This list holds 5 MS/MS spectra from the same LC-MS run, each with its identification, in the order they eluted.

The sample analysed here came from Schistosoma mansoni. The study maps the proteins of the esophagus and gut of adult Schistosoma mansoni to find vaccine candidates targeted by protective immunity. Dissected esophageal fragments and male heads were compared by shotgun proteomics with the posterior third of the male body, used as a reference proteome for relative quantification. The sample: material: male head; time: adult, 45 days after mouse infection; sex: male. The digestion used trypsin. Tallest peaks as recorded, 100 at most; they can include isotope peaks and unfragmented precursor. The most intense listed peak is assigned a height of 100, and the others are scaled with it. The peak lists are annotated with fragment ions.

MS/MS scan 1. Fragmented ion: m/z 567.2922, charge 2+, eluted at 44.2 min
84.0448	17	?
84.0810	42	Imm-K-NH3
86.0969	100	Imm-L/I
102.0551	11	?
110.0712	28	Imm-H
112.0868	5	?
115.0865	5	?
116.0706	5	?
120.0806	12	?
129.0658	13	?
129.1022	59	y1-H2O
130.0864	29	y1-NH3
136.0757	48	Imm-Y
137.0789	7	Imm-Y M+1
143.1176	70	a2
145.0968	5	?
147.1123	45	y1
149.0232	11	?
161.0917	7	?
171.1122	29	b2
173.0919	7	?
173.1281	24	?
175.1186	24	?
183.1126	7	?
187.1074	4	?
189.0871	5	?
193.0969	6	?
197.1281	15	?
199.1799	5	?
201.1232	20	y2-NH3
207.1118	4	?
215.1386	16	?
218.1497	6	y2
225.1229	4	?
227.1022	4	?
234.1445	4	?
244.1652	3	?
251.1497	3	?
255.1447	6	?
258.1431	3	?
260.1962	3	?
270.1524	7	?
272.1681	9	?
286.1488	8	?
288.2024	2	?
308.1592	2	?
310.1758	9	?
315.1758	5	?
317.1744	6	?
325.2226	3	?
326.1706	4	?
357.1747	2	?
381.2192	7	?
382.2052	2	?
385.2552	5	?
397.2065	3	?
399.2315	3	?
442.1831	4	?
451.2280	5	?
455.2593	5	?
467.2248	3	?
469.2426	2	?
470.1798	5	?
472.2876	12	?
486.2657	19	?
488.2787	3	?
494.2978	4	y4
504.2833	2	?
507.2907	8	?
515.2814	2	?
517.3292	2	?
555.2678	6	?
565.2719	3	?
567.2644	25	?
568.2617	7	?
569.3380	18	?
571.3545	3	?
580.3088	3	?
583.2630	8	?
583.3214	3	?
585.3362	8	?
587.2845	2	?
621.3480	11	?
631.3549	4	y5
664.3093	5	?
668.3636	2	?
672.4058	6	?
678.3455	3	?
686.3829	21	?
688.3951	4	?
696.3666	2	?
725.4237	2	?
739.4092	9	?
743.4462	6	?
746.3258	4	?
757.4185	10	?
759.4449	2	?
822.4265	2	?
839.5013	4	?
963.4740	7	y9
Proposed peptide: GLGGSMHLYAK, probability 99%

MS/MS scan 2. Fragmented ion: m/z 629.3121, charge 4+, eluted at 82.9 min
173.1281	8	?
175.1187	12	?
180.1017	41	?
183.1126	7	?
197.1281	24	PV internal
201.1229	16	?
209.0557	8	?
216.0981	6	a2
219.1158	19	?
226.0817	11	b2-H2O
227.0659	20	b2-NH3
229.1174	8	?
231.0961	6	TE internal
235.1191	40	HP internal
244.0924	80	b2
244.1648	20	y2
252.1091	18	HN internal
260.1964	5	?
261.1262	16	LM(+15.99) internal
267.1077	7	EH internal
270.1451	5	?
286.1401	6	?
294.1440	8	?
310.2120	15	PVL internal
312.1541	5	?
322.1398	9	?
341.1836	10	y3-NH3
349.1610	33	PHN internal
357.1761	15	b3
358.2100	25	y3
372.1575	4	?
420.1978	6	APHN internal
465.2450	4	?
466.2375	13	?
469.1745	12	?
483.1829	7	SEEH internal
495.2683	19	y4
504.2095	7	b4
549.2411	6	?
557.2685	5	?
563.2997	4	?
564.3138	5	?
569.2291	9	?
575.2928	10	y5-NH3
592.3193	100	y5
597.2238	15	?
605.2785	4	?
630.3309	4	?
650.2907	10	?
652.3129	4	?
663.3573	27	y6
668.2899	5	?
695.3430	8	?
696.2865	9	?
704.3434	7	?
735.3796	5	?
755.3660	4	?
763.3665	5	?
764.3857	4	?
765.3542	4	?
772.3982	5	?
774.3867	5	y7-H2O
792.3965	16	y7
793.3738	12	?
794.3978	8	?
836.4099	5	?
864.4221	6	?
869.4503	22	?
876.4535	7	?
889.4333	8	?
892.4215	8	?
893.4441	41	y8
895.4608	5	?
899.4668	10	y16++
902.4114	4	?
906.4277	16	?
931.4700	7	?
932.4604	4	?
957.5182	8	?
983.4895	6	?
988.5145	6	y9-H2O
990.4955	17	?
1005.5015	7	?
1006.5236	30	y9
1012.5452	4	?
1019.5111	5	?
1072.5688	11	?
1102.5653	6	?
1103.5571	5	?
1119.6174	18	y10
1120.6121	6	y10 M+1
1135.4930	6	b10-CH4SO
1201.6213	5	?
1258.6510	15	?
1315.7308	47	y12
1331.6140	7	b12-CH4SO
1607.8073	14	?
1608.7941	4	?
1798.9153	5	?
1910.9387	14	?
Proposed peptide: DQLM(+15.99)VNSEEHPVLLTEAPHNPK, probability 99%

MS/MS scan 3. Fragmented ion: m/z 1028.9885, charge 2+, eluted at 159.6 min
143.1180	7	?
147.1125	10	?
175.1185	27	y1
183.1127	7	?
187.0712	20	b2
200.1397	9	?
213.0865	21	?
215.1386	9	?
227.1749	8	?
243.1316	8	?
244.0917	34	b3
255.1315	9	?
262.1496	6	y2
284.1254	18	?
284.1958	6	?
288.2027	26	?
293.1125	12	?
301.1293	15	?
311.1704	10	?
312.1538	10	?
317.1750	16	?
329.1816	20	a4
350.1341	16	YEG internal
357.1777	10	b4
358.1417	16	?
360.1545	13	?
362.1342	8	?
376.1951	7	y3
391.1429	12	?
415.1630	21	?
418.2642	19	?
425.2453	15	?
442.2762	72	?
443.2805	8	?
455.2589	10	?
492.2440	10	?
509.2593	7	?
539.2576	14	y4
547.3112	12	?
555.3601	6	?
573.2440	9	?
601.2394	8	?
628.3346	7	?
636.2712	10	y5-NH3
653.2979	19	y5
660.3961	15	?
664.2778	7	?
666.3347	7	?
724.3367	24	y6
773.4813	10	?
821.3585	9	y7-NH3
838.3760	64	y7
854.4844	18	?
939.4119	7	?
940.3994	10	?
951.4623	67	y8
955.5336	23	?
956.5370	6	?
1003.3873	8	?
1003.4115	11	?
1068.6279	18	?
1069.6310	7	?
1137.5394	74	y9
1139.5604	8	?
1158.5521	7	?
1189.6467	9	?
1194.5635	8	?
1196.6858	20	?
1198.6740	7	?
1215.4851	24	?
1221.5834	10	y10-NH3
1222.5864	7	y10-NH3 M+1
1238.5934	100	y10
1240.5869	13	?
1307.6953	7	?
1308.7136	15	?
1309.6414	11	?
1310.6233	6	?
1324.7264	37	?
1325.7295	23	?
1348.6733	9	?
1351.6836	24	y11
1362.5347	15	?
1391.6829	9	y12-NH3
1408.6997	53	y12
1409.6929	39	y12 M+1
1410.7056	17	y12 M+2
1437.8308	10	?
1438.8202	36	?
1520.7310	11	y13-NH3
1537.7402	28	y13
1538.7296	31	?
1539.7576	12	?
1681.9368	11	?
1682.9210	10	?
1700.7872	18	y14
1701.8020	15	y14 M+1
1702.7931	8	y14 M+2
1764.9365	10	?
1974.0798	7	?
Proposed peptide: GEGLYEGLTWLNANYNSR, probability 99%
Probable co-eluting peptide: QVM(+15.99)GWIQQLTGQNIPLGR/2 at m/z 1028.04, with 442.2762 y4, 555.3601 y5, 854.4844 y8, 955.5336 y9, 1324.7264 y12

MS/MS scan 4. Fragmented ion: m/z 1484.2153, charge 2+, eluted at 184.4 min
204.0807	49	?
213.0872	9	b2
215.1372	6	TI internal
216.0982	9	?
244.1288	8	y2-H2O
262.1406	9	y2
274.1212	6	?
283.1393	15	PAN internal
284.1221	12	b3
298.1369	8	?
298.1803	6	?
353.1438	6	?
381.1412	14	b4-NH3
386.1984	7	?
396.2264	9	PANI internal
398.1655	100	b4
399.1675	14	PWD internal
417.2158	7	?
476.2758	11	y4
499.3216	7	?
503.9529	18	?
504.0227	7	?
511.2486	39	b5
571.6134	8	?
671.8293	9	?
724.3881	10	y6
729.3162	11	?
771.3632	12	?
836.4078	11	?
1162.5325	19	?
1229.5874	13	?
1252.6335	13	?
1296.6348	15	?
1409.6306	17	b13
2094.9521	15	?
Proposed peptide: DPANIPWDKDGAEYVVESTGVFTTIDK, probability 90%

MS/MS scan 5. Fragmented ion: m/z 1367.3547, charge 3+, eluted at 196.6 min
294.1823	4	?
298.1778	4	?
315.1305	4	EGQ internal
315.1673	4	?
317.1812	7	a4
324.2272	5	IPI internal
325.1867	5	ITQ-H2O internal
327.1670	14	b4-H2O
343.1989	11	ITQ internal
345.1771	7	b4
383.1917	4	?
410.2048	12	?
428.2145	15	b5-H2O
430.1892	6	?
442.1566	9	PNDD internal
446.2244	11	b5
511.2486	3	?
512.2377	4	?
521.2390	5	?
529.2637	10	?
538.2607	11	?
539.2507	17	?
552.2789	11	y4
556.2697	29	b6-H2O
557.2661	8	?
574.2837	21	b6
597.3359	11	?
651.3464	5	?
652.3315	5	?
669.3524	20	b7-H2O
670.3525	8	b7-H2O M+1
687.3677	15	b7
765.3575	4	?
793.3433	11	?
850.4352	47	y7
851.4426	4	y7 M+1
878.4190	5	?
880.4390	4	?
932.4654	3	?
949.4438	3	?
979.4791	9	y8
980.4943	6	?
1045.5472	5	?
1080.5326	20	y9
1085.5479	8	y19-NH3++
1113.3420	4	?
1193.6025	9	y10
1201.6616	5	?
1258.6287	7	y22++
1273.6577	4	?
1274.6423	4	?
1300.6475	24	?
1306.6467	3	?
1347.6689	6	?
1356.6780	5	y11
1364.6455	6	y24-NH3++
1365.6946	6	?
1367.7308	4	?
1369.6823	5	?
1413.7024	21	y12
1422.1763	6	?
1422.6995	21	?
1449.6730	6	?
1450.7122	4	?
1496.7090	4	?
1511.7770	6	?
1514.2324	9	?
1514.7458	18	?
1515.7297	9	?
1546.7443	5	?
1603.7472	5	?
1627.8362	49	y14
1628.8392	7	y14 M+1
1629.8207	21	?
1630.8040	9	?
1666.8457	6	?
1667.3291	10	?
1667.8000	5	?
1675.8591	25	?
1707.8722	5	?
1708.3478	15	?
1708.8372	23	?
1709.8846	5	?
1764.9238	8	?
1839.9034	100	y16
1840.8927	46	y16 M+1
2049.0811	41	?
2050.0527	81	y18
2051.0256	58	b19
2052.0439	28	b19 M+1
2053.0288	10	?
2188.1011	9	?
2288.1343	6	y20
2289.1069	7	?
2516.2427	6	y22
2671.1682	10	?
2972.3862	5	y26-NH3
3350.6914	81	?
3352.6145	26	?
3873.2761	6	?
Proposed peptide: SGSITQIPILTM(+15.99)PNDDITHPIPDLTGYITEGQIYVDR, probability 90%